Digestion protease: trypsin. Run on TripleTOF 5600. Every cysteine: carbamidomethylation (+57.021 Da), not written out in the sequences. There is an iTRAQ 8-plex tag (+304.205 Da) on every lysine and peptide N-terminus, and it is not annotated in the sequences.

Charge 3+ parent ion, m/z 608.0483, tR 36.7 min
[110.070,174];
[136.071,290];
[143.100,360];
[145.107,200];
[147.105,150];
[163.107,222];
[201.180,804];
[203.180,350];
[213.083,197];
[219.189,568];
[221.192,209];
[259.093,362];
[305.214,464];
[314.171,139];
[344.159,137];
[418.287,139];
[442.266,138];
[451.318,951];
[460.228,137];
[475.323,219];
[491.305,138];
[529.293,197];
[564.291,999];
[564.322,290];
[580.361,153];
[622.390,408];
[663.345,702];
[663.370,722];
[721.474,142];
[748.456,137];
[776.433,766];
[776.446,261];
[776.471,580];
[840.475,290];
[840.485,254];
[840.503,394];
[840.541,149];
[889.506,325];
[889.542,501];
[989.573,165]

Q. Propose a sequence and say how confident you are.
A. GSDVIIVLVGNK
Match confidence: near certain, 99%

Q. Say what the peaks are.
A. 305.214: tag ion; 451.318: y1; 564.291: b3; 622.390: y3; 663.370: b4; 748.456: a5; 776.446: b5; 889.542: b6

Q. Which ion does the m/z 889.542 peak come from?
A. The m/z 889.542 peak is b6, meaning the first 6 residues (GSDVII), charge 1+.

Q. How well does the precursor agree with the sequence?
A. Calculated m/z: 608.0468; error: +2.5 ppm.